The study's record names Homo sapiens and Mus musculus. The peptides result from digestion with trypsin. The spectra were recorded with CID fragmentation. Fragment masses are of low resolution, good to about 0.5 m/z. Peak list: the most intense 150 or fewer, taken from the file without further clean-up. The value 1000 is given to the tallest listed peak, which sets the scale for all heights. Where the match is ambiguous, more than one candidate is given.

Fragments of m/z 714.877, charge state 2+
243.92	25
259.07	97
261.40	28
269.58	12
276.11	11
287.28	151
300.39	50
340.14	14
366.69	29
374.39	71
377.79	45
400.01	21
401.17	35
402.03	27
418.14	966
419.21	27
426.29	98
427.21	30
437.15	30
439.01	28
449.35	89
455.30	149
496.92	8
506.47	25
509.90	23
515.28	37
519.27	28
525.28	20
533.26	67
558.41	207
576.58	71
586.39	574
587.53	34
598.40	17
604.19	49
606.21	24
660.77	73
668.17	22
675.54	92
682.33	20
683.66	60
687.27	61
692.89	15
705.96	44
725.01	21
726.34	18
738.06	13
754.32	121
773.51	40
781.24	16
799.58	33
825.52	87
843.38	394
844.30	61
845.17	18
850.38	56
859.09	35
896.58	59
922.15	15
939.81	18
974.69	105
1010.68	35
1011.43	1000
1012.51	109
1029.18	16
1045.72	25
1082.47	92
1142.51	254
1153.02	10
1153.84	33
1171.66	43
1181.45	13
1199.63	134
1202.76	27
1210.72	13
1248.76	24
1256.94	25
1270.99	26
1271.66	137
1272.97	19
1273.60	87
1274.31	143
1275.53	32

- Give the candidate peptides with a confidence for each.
    [+229.1629]-GPAMPAAADAATR (very strong, 99%)

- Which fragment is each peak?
  259.07 (a1 or y2-NH3), 276.11 (y2), 287.28 (b1), 401.17 (y4-NH3), 418.14 (y4), 419.21 (y4 isotope), 437.15 (b3-H2O), 455.30 (b3), 515.28 (y5-H2O), 533.26 (y5), 558.41 (a4), 586.39 (b4), 587.53 (b4 isotope), 604.19 (y6), 675.54 (y7), 705.96 (precursor-H2O++), 754.32 (b6), 825.52 (b7), 843.38 (y9), 844.30 (y9 isotope), 896.58 (b8), 974.69 (y10), 1011.43 (b9), 1012.51 (b9 isotope), 1082.47 (b10), 1142.51 (y12)

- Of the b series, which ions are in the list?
  b1, b3, b4, b6, b7, b8, b9 and b10.

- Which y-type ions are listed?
  y2, y4, y5, y6, y7, y9, y10 and y12.